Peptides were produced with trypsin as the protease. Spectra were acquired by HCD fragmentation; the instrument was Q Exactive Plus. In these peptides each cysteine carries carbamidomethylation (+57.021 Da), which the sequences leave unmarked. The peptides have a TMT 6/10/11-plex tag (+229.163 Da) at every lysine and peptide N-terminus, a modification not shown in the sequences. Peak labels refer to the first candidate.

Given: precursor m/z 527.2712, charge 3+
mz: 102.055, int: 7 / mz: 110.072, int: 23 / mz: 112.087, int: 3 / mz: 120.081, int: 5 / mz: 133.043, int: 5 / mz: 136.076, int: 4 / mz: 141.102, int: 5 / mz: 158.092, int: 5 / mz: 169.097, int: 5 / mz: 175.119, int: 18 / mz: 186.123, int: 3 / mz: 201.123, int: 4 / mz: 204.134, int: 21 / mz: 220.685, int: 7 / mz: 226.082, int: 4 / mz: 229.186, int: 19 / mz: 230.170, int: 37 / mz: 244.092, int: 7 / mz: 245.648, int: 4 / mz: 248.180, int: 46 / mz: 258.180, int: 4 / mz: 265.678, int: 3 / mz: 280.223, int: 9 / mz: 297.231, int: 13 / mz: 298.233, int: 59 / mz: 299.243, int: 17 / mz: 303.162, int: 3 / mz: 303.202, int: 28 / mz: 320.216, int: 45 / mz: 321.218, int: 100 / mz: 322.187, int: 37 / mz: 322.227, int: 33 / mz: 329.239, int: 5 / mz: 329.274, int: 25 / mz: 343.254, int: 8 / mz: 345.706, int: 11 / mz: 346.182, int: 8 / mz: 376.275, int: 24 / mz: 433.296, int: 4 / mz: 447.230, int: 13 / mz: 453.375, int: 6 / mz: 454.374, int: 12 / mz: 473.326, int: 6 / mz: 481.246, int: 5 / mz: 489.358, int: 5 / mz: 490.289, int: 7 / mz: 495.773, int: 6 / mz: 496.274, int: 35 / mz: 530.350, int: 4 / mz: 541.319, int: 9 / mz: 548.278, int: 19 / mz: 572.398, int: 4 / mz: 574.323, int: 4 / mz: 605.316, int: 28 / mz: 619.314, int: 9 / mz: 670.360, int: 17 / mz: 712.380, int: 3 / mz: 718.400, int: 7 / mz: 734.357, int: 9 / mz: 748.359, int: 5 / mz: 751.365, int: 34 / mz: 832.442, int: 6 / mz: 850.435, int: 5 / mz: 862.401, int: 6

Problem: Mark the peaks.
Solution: Imm-E at 102.055, Imm-R-NH3 at 112.087, y1-NH3 at 158.092, y1 at 175.119, intact tag at 230.170, b1 at 343.254, y3 at 346.182, y4 at 447.230, b2 at 490.289, b3-CH4SO at 541.319, y5 at 548.278, b3 at 605.316, y6 at 619.314, b4 at 718.400, y7 at 748.359, b5 at 832.442, y8 at 862.401

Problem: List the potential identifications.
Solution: {"IM(+15.99)DINEATTGNR": "firm"}

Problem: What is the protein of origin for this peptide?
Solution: NADH-quinone oxidoreductase subunit D (DQK91_08940, A0A6P1ZI24), residues 134 to 145.